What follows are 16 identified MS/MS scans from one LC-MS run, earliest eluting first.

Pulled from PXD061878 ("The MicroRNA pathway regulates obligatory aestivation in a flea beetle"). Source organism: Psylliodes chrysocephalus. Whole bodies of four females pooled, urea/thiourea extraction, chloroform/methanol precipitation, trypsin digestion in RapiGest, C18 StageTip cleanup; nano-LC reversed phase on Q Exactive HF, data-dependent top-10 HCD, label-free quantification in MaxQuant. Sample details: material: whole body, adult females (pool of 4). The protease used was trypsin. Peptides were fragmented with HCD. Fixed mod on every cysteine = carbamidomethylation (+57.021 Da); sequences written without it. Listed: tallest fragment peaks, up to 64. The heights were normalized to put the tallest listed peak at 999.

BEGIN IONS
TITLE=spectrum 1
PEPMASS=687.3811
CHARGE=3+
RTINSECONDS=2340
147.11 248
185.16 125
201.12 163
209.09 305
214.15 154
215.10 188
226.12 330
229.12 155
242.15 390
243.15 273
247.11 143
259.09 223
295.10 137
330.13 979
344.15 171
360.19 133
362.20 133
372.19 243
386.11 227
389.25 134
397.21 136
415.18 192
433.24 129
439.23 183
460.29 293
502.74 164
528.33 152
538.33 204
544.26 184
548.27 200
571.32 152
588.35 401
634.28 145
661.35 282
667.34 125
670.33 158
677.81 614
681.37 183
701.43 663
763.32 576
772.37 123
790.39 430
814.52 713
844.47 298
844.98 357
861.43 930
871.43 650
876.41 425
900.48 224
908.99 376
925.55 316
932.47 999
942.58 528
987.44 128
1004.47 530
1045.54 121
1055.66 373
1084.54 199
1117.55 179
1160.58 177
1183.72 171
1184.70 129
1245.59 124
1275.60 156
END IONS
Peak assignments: 147.11 y1+, 389.25 y3+, 460.29 y4+, 588.35 y5+, 701.43 y6+, 814.52 y7+, 942.58 y8+, 1055.66 y9+, 528.33 y9++, 1183.72 y10+, 844.47 y14++, 908.99 y15++, 243.15 b2+, 372.19 b3+, 634.28 b5+, 763.32 b6+, 876.41 b7+, 1004.47 b8+, 502.74 b8++, 1117.55 b9+, 571.32 y5-NH3+, 925.55 y8-NH3+, 900.48 y15-NH3++, 226.12 b2-NH3+, 987.44 b8-NH3+, 681.37 prec-NH3+++, 214.15 int(IQ-CO), 242.15 int(IQ), 844.98 y14++ isotope
Peptide: NKEFDEIQIQLIQANKK selected as M+1 - firm, 99%

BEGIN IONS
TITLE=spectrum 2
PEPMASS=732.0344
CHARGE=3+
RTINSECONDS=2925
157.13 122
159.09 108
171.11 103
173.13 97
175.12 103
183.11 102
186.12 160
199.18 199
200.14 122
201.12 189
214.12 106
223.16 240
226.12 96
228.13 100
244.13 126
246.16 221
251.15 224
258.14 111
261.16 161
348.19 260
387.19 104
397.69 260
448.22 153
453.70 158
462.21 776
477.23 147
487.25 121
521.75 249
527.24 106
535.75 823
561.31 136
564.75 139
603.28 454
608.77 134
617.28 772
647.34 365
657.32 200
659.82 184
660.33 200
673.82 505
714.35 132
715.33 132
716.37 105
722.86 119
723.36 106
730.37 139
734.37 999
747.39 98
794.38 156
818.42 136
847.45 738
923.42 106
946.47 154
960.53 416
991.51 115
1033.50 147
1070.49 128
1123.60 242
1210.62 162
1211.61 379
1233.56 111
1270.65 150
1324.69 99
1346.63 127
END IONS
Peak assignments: 261.16 y2+, 348.19 y3+, 477.23 y4+, 647.34 y6+, 734.37 y7+, 847.45 y8+, 960.53 y9+, 1123.60 y10+, 1270.65 y11+, 200.14 b2+, 657.32 b6+, 794.38 b7+, 397.69 b7++, 923.42 b8+, 462.21 b8++, 1070.49 b9+, 535.75 b9++, 1233.56 b10+, 617.28 b10++, 1346.63 b11+, 673.82 b11++, 730.37 b12++, 244.13 y2-NH3+, 183.11 b2-NH3+, 453.70 b8-NH3++, 527.24 b9-NH3++, 608.77 b10-NH3++, 171.11 int(GL), 173.13 int(IS-CO), 201.12 int(IS), 228.13 int(NI), 258.14 int(ISG), 387.19 int(SGLE)
Peptide: KADNIDHEFYLISGLESNK selected as M+1 - firm, 99%

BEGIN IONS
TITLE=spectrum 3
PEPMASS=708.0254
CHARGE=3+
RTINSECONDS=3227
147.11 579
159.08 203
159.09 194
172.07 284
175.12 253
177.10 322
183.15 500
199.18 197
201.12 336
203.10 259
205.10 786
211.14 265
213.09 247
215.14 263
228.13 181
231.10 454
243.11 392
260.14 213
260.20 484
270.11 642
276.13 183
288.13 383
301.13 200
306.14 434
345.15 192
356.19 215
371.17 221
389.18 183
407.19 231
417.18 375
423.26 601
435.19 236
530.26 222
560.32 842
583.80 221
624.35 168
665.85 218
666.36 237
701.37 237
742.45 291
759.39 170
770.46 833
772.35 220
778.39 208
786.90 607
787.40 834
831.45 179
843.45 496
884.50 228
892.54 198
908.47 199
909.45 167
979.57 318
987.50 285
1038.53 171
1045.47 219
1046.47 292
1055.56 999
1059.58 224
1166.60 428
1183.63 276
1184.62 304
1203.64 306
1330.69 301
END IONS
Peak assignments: 147.11 y1+, 260.20 y2+, 423.26 y3+, 560.32 y4+, 770.46 y6+, 884.50 y7+, 1055.56 y9+, 1183.63 y10+, 1330.69 y11+, 665.85 y11++, 701.37 y12++, 786.90 y14++, 843.45 y15++, 205.10 b2+, 306.14 b3+, 435.19 b4+, 1038.53 y9-NH3+, 1166.60 y10-NH3+, 583.80 y10-NH3++, 778.39 y14-NH3++, 417.18 b4-H2O+, 530.26 b5-H2O+, 177.10 a2+, 407.19 a4+, 159.08 int(GT), 172.07 int(GN), 183.15 int(PI-CO), 203.10 int(TE-CO), 211.14 int(PI), 213.09 int(TE-H2O), 231.10 int(TE), 243.11 int(GNA), 276.13 int(FQ), 301.13 int(HY), 356.19 int(LGNA), 624.35 int(PIHYL), 666.36 y11++ isotope, 787.40 y14++ isotope
Peptide: FGTELGNAFQGNNPIHYLK selected as M+2 - firm, 99%

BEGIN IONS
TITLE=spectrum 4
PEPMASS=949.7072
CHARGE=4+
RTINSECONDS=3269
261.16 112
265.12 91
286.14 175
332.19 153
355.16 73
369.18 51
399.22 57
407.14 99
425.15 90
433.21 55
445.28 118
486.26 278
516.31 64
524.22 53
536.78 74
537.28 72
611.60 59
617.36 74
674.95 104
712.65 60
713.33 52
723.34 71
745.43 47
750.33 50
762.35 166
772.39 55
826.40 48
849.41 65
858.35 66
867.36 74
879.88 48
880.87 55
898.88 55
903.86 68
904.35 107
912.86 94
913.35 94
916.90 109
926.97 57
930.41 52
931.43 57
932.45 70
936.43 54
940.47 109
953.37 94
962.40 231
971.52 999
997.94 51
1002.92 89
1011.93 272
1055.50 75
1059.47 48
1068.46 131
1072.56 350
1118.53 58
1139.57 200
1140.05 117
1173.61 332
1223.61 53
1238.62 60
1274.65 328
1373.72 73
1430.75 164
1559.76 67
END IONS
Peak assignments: 261.16 y2+, 332.19 y3+, 445.28 y4+, 516.31 y5+, 617.36 y6+, 745.43 y7+, 971.52 y9+, 486.26 y9++, 1072.56 y10+, 536.78 y10++, 1173.61 y11+, 1274.65 y12+, 1373.72 y13+, 1430.75 y14+, 265.12 b2+, 425.15 b3+, 524.22 b4+, 912.86 b16++, 962.40 b17++, 1011.93 b18++, 1068.46 b19++, 407.14 b3-H2O+, 903.86 b16-H2O++, 904.35 b16-NH3++, 1002.92 b18-H2O++, 1059.47 b19-H2O++, 286.14 int(VEG), 355.16 int(PEQ), 399.22 int(IVEG)
Peptide: YTCVATNEHGVDETSCVVIVEGVTTTPEQTALANK selected as M+2 - firm, 99%

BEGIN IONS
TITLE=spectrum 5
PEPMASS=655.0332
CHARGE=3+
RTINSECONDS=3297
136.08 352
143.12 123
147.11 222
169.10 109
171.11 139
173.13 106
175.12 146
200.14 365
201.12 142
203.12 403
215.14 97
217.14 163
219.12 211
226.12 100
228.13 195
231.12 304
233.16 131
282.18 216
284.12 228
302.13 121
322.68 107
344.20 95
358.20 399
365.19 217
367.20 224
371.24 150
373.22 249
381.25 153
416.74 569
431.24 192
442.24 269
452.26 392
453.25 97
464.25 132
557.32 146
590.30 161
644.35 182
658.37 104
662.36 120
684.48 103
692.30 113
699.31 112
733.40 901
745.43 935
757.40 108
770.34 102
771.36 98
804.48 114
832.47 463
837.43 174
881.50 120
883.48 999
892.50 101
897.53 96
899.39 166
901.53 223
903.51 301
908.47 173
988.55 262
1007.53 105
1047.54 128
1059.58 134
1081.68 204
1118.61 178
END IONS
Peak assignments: 147.11 y1+, 365.19 y3+, 464.25 y4+, 745.43 y7+, 373.22 y7++, 901.53 y9+, 988.55 y10+, 1059.58 y11+, 662.36 b6+, 733.40 b7+, 367.20 b7++, 832.47 b8+, 416.74 b8++, 903.51 b9+, 452.26 b9++, 1118.61 b12+, 557.32 b5-H2O+, 644.35 b6-H2O+, 322.68 b6-H2O++, 358.20 b7-H2O++, 804.48 a8+, 143.12 int(AV-CO), 169.10 int(PA), 171.11 int(AV), 203.12 int(VM-CO), 231.12 int(VM), 282.18 int(PAL), 344.20 int(LVM), 381.25 int(VPAL), 136.08 imm. Y
Peptide: RYALASAVAASGVPALVMSK selected as M+1 - firm, 99%

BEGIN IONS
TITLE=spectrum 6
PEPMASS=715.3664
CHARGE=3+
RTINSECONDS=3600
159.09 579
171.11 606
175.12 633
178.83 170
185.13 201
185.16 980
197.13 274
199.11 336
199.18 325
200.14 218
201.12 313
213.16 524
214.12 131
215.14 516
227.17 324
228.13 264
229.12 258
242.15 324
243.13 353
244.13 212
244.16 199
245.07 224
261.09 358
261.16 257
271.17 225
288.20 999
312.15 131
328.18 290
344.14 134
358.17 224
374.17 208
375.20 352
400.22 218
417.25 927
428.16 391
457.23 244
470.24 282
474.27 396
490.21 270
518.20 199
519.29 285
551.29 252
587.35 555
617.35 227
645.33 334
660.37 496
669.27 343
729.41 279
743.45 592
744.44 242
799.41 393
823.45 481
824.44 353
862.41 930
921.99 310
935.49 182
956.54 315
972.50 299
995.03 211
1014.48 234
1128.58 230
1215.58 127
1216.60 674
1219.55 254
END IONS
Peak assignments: 261.16 y2+, 375.20 y3+, 474.27 y4+, 587.35 y5+, 743.45 y7+, 244.13 b2+, 400.22 b4+, 660.37 b6+, 823.45 b7+, 358.17 y3-NH3+
Peptide: KDGVFIYFEDNAGVIVNNK selected as M+2 - good, 85%; KDGVFIYFEDN(+0.98)AGVIVNNK selected as M+1 - speculative, 10%
The extra dalton could be deamidation or an isotope peak.

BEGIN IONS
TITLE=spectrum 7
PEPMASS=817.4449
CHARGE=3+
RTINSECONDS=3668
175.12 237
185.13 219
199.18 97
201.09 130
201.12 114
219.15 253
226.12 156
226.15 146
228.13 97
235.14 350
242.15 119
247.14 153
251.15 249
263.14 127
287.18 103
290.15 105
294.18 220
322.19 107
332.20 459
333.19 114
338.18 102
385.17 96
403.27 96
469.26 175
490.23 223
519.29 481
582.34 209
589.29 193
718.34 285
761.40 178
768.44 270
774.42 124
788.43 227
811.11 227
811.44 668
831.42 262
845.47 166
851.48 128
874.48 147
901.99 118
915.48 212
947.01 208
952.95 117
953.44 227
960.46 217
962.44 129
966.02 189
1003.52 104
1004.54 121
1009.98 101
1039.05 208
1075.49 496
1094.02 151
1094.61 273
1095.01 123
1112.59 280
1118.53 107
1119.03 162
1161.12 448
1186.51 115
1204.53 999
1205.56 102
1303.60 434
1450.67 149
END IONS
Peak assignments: 294.18 y2+, 519.29 y4+, 761.40 y6+, 874.48 y7+, 1003.52 y16++, 1039.05 y17++, 1112.59 y18++, 1161.12 y19++, 774.42 y19+++, 226.15 b2+, 788.43 b13++, 901.99 b15++, 966.02 b16++, 811.11 prec-H2O+++, 811.44 prec-NH3+++
Peptide: KPFANVNRWFTTLINQPQFK selected as M+1 - good, 90%

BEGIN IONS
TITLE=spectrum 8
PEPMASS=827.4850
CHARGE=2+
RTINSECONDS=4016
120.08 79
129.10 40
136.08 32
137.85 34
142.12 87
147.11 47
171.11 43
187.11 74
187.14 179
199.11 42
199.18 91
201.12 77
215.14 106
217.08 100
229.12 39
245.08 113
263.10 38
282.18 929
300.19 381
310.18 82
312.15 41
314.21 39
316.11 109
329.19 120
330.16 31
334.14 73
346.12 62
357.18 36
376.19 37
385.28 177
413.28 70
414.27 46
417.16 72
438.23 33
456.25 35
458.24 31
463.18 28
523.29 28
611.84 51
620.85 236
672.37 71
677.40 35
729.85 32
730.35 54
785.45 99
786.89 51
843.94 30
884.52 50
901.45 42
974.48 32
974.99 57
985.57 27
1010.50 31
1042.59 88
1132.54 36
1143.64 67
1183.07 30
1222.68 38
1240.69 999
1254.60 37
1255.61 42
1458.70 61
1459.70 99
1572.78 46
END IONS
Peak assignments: 329.19 y3+, 458.24 y4+, 672.37 y6+, 785.45 y7+, 884.52 y8+, 985.57 y9+, 1042.59 y10+, 1143.64 y11+, 1240.69 y12+, 620.85 y12++, 677.40 y13++, 187.11 b2+, 300.19 b3+, 413.28 b4+, 1222.68 y12-H2O+, 611.84 y12-H2O++, 282.18 b3-H2O+, 385.28 a4+, 171.11 int(PT-CO), 187.14 int(IT-CO), 199.11 int(PT), 201.12 int(SL), 215.14 int(IT), 314.21 int(SLI), 357.18 int(PTGT), 456.25 int(PTGTV)
Peptide: VSLIPTGTVITIEGPR selected as M+1 - firm, 99%

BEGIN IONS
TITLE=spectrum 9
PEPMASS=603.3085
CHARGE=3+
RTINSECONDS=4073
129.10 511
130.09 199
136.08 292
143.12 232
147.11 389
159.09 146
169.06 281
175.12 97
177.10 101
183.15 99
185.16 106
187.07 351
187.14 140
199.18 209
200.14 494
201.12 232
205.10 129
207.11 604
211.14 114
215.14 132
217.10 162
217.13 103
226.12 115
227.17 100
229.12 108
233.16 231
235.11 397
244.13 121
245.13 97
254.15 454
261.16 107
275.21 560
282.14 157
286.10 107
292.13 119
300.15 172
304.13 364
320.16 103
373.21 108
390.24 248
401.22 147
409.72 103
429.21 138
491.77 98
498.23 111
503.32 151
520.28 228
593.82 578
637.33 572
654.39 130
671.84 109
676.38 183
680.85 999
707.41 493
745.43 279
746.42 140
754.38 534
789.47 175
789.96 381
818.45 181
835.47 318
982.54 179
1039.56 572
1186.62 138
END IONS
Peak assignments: 147.11 y1+, 275.21 y2+, 390.24 y3+, 503.32 y4+, 707.41 y6+, 835.47 y7+, 982.54 y8+, 491.77 y8++, 1039.56 y9+, 520.28 y9++, 1186.62 y10+, 593.82 y10++, 637.33 y11++, 680.85 y12++, 754.38 y13++, 187.07 b2+, 300.15 b3+, 129.10 y1-H2O+, 130.09 y1-NH3+, 818.45 y7-NH3+, 409.72 y7-NH3++, 671.84 y12-H2O++, 169.06 b2-H2O+, 282.14 b3-H2O+, 429.21 b4-H2O+, 177.10 int(FG-CO), 201.12 int(ID-CO), 205.10 int(FG), 207.11 int(FS-CO), 217.10 int(FS-H2O), 229.12 int(ID), 233.16 int(IF-CO), 235.11 int(FS), 244.13 int(DK), 261.16 int(IF), 292.13 int(SFG)
Peptide: EGIFSSFGFQGFIDKK selected as M+1 - firm, 99%

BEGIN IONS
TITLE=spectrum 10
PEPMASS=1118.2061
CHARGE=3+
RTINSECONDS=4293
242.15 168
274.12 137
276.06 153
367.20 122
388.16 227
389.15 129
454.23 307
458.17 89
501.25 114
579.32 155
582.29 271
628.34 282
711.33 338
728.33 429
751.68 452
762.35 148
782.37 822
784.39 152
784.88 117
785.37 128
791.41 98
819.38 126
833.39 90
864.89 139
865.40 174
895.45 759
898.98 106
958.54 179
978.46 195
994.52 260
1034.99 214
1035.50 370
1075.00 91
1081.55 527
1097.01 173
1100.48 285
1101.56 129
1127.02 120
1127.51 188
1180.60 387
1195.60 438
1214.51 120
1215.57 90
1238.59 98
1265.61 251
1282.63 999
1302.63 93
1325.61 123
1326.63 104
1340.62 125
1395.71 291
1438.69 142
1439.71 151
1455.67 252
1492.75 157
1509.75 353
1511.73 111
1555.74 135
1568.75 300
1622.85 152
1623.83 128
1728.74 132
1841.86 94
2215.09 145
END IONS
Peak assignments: 367.20 y3+, 454.23 y4+, 582.29 y5+, 711.33 y6+, 782.37 y7+, 895.45 y8+, 994.52 y9+, 1195.60 y11+, 1282.63 y12+, 1395.71 y13+, 1509.75 y14+, 1622.85 y15+, 242.15 b2+, 579.32 b5+, 1081.55 b9+, 1180.60 b10+, 1340.62 b11+, 1455.67 b12+, 728.33 b12++, 1568.75 b13+, 784.88 b13++, 1728.74 b14+, 864.89 b14++, 1841.86 b15+, 978.46 b16++, 1034.99 b17++, 1265.61 y12-NH3+, 1492.75 y14-NH3+, 1127.02 b19-NH3++, 274.12 int(LC), 276.06 int(CD), 389.15 int(EVC), 785.37 b13++ isotope, 865.40 b14++ isotope, 1035.50 b17++ isotope, 1127.51 b19-NH3++ isotope
Peptide: IQISHPEFEVCDLCLNLSNSVIAEQSGYK selected as M+2 - firm, 99%

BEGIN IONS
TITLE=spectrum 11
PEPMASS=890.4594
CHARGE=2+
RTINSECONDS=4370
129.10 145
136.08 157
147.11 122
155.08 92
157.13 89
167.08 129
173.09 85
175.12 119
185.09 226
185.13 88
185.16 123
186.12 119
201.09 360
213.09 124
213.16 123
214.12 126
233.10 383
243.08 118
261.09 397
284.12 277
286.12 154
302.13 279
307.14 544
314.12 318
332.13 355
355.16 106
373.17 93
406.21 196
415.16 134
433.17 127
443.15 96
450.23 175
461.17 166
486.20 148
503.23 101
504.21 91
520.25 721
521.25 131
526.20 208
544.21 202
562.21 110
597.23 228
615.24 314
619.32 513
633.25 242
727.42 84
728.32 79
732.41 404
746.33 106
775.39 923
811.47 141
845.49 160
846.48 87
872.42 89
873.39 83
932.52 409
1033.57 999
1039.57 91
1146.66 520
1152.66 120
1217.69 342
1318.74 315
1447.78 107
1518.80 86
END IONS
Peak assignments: 147.11 y1+, 307.14 y2+, 406.21 y3+, 520.25 y4+, 619.32 y5+, 732.41 y6+, 845.49 y7+, 932.52 y8+, 1033.57 y9+, 1146.66 y10+, 1217.69 y11+, 1318.74 y12+, 1447.78 y13+, 261.09 b2+, 332.13 b3+, 461.17 b4+, 562.21 b5+, 633.25 b6+, 746.33 b7+, 129.10 y1-H2O+, 503.23 y4-NH3+, 243.08 b2-H2O+, 314.12 b3-H2O+, 544.21 b5-H2O+, 615.24 b6-H2O+, 233.10 a2+, 433.17 a4+, 155.08 int(TA-H2O), 157.13 int(AI-CO), 173.09 int(TA), 185.13 int(AI), 185.16 int(IV-CO), 186.12 int(VN-CO), 201.09 int(AE), 213.16 int(IV), 214.12 int(VN), 284.12 int(AET-H2O), 302.13 int(AET), 373.17 int(AETA)
Peptide: EMAETAITSLIVNVCK selected as M+1 - firm, 99%

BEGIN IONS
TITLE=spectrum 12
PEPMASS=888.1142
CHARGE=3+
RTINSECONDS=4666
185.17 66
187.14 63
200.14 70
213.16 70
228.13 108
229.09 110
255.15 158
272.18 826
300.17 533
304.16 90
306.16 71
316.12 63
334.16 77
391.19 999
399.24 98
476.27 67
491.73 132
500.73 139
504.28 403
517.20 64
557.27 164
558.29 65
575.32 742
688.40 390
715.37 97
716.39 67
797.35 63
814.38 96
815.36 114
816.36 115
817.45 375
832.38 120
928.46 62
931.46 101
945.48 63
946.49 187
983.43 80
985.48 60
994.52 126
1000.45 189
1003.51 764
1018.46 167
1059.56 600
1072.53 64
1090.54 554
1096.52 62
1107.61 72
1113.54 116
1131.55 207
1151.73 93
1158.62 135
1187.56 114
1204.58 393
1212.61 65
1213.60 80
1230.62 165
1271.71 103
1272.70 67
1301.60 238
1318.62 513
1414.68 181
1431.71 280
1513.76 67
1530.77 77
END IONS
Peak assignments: 304.16 y2+, 391.19 y3+, 504.28 y4+, 575.32 y5+, 688.40 y6+, 817.45 y7+, 946.49 y8+, 1003.51 y9+, 1090.54 y10+, 1204.58 y11+, 1318.62 y12+, 1431.71 y13+, 1530.77 y14+, 300.17 b2+, 399.24 b3+, 816.36 b7+, 1018.46 b9+, 1131.55 b10+, 1230.62 b11+, 558.29 y5-NH3+, 1072.53 y10-H2O+, 1187.56 y11-NH3+, 1301.60 y12-NH3+, 1414.68 y13-NH3+, 1513.76 y14-NH3+, 1000.45 b9-H2O+, 1113.54 b10-H2O+, 1212.61 b11-H2O+, 1213.60 b11-NH3+, 272.18 a2+, 185.17 int(IV-CO), 213.16 int(IV), 228.13 int(LN), 229.09 int(NN)
Peptide: WIVGDNMTTLVLNNSGEEIAISER selected as M+1 - firm, 99%

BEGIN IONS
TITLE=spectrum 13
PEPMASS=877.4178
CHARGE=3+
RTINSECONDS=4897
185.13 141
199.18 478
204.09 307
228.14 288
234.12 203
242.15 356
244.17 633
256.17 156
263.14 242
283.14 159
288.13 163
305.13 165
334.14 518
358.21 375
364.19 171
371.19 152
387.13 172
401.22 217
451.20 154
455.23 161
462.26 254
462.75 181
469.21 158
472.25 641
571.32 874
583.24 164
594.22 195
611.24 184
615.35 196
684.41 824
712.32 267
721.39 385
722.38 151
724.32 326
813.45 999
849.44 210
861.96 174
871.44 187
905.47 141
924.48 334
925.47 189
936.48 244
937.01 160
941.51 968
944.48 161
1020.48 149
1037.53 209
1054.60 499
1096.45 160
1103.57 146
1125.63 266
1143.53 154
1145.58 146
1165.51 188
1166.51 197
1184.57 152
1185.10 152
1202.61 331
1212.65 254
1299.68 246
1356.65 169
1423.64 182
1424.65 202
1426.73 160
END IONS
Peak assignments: 244.17 y2+, 358.21 y3+, 472.25 y4+, 571.32 y5+, 684.41 y6+, 813.45 y7+, 941.51 y8+, 1054.60 y9+, 1125.63 y10+, 1212.65 y11+, 1299.68 y12+, 334.14 b3+, 611.24 b5+, 724.32 b6+, 1096.45 b9+, 455.23 y4-NH3+, 924.48 y8-NH3+, 462.26 y8-H2O++, 462.75 y8-NH3++, 594.22 b5-NH3+, 185.13 int(AL), 228.14 int(NL), 242.15 int(LQ), 371.19 int(LQE)
Peptide: ADFYNLDEQSFSSALQEIVNNPK selected as M+1 - firm, 98%

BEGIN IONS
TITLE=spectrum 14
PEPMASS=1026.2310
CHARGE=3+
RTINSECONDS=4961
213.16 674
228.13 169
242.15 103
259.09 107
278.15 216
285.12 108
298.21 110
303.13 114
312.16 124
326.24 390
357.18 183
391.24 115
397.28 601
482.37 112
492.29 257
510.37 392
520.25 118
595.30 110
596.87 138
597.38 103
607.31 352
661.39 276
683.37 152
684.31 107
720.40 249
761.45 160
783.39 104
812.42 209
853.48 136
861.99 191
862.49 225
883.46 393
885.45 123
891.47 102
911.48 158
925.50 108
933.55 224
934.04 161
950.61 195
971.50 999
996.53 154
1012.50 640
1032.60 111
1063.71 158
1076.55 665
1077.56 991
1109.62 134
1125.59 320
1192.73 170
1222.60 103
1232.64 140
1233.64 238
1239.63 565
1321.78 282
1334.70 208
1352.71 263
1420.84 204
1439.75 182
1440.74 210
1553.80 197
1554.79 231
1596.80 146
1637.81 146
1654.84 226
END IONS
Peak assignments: 278.15 y2+, 391.24 y3+, 492.29 y4+, 607.31 y5+, 720.40 y6+, 883.46 y7+, 1012.50 y8+, 1125.59 y9+, 1239.63 y10+, 1352.71 y11+, 1439.75 y12+, 1553.80 y13+, 1654.84 y14+, 213.16 b2+, 326.24 b3+, 397.28 b4+, 510.37 b5+, 950.61 b9+, 1063.71 b10+, 1192.73 b11+, 596.87 b11++, 1321.78 b12+, 661.39 b12++, 1420.84 b13+, 761.45 b14++, 861.99 b16++, 1222.60 y10-NH3+, 1334.70 y11-H2O+, 1637.81 y14-NH3+, 853.48 b16-NH3++, 482.37 a5+, 228.13 int(LN), 242.15 int(QI), 259.09 int(EE), 285.12 int(TNS-H2O), 298.21 int(LLA), 303.13 int(TNS), 357.18 int(NIE), 862.49 b16++ isotope, 1440.74 y12+ isotope, 1554.79 y13+ isotope
Peptide: VLLAIKPSQIEEVTNSLNIEYLDTLMK selected as M+2 - firm, 99%

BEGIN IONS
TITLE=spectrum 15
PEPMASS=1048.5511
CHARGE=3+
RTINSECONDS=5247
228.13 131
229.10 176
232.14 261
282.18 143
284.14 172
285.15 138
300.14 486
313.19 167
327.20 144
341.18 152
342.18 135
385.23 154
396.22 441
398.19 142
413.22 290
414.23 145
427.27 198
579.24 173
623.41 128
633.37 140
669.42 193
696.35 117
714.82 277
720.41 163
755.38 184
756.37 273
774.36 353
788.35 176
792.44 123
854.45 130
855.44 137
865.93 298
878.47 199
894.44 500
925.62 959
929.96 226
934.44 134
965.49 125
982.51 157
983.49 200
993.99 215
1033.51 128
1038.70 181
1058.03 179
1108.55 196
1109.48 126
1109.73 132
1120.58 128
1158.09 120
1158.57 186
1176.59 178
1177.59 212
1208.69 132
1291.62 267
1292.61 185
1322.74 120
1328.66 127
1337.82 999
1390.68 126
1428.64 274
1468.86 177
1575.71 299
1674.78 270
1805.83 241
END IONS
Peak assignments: 925.62 y9+, 1038.70 y10+, 1109.73 y11+, 1337.82 y13+, 1468.86 y14+, 327.20 b3+, 1428.64 b13+, 714.82 b13++, 1575.71 b14+, 788.35 b14++, 1674.78 b15+, 1805.83 b16+, 282.18 int(ALP), 300.14 int(PMA), 413.22 int(PMAL), 623.41 int(PLVTVI)
Peptide: VNLIGEHTDYNDGFVMPMALPLVTVIVGK selected as M+1 - good, 90%

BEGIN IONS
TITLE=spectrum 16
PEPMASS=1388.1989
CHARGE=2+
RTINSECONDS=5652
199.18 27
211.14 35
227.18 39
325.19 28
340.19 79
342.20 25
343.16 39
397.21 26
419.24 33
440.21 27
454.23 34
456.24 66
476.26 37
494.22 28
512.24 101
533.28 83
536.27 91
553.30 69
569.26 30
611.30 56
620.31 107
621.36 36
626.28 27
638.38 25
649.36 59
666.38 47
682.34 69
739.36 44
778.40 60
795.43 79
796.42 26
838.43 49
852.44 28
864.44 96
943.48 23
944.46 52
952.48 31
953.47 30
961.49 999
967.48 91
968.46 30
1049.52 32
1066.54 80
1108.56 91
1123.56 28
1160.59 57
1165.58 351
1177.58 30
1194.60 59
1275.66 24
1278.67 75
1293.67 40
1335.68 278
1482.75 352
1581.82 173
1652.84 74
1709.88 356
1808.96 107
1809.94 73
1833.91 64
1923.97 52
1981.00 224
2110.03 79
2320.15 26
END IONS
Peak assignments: 419.24 y3+, 476.26 y4+, 533.28 y5+, 620.31 y6+, 864.44 y8+, 961.49 y9+, 1108.56 y10+, 1165.58 y11+, 1278.67 y12+, 1335.68 y13+, 1482.75 y14+, 1581.82 y15+, 1709.88 y17+, 1808.96 y18+, 1923.97 y19+, 1981.00 y20+, 2110.03 y21+, 1160.59 y23++, 227.18 b2+, 342.20 b3+, 456.24 b4+, 553.30 b5+, 666.38 b6+, 795.43 b7+, 852.44 b8+, 967.48 b9+, 1066.54 b10+, 1123.56 b11+, 1194.60 b12+, 1293.67 b13+, 943.48 y9-H2O+, 944.46 y9-NH3+, 536.27 b5-NH3+, 649.36 b6-NH3+, 778.40 b7-NH3+, 1049.52 b10-NH3+, 1177.58 b12-NH3+, 1275.66 b13-H2O+, 199.18 a2+, 638.38 a6+, 211.14 int(PL), 325.19 int(NPL), 340.19 int(PLE), 343.16 int(LDN), 397.21 int(PLEG), 440.21 int(LDNP), 454.23 int(NPLE), 512.24 int(PLEGD), 611.30 int(PLEGDV)
Peptide: ILDNPLEGDVGAVFGLGFPPFSGGPFR - good, 90%